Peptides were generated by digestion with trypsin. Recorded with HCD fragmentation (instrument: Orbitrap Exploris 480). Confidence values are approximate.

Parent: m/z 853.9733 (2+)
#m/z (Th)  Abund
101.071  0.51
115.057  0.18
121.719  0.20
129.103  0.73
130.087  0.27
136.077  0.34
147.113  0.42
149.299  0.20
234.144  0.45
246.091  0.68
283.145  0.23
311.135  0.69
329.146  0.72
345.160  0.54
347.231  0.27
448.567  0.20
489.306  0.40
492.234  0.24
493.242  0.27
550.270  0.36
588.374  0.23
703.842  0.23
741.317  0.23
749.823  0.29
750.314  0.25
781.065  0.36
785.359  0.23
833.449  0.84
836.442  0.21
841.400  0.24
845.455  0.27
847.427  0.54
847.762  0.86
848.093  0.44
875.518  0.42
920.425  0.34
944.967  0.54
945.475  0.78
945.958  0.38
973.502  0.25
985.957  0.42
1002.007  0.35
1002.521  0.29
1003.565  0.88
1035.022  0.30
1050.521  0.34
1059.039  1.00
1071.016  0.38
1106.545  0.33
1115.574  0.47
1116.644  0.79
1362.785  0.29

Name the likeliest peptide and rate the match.
MNVFVIGIGLIGGSMAK
Conf.: 99%
Other contenders: n/a

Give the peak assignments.
- y1-H2O, 129.103
- y1-NH3, 130.087
- y1, 147.113
- b2, 246.091
- b3, 345.160
- b4, 492.234
- y5, 493.242
- y6, 550.270
- y9, 833.449
- prec-NH3++, 845.455
- y11, 1003.565
- y12, 1116.644
- y14, 1362.785

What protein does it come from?
Prephenate dehydrogenase (Celly_1985, F0RDP6, Cellulophaga lytica), residues 1 to 17.

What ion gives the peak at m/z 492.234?
That peak, m/z 492.234, is b4: the first 4 residues (MNVF), charge 1+.

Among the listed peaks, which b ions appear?
b2, b3 and b4.